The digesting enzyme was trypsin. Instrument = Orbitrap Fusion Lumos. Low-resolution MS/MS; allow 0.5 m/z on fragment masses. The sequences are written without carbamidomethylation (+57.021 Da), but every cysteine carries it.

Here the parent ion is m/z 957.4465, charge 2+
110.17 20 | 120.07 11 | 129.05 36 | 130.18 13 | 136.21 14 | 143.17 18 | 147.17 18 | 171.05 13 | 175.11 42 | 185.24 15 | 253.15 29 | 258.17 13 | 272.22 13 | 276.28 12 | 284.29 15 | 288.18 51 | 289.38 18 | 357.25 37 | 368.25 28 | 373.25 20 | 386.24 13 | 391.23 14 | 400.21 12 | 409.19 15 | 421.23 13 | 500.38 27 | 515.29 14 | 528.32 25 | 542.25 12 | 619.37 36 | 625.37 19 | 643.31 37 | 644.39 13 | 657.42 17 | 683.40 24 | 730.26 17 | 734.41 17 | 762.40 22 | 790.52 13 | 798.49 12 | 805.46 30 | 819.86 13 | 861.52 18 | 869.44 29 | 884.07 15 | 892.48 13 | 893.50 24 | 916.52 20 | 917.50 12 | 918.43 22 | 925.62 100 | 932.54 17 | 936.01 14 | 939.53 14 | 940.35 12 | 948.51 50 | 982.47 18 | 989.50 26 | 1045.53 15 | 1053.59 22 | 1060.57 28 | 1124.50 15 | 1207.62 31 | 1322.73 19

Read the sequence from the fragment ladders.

The precursor is at m/z 957.4465, its charge is 2+, and its neutral mass is 1912.878 Da.

From the C-terminus, the y series, with water plus one proton (19.018) as its origin:
y1 175.11: +156.09 = R
y3 421.23: +246.12 = a gap that could be D + M, or F + V, or M(+15.99) + V
y5 683.40: +262.17 = a gap that could be D + F, or D + M(+15.99), or M + M, or V + Y
y6 798.49: +115.09 = D
y7 869.44: +70.95 = A
y8 982.47: +113.03 = L/I
y9 1053.59: +71.12 = A
y10 1124.50: +70.91 = A
Subtracting the last y ion from MH+: 789.39 = an unassigned stretch

With a proton (1.007) as the starting point, the b ladder from the N-terminus reads:
b2 276.28: +275.27 = a gap that could be C(+57.02) + D, or F + K/Q, or K/Q + M(+15.99)
b3 391.23: +114.95 = D
b4 528.32: +137.09 = H
b5 643.31: +114.99 = D
b6 790.52: +147.21 = F
b7 861.52: +71.00 = A
b8 932.54: +71.02 = A
b9 1045.53: +112.99 = L/I

So far the sequence reads [gap 275.27]DHDFAALAD[gap 262.17][gap 246.12]R, with masses in place of the unread parts. Each L may be isoleucine.

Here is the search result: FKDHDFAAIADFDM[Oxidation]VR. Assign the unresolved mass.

275.27 Da is FK, whose residues add up to 275.163.
262.17 Da is FD, whose residues add up to 262.095.
246.12 Da is M[Oxidation]V, whose residues add up to 246.104.
The peptide's calculated mass is 1912.878 Da.

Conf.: high
Peak assignments: 948.51: parent-H2O++ | 175.11: y1+ | 643.31: b5+ | 869.44: y7+ | 500.38: a4+ | 528.32: b4+ | 683.40: y5+ | 1053.59: y9+ | 762.40: a6+ or y13++ | 110.17: immonium H | 373.25: b3-H2O+ | 625.37: b5-H2O+ | 861.52: b7+ | 982.47: y8+ | 932.54: b8+ | 1045.53: b9+ | 1124.50: y10+ | 884.07: y15++ | 391.23: b3+ | 644.39: b5+ M+1 | 790.52: b6+ | 819.86: y14++ | 421.23: y3+ | 258.17: b2-H2O+ | 276.28: b2+ | 798.49: y6+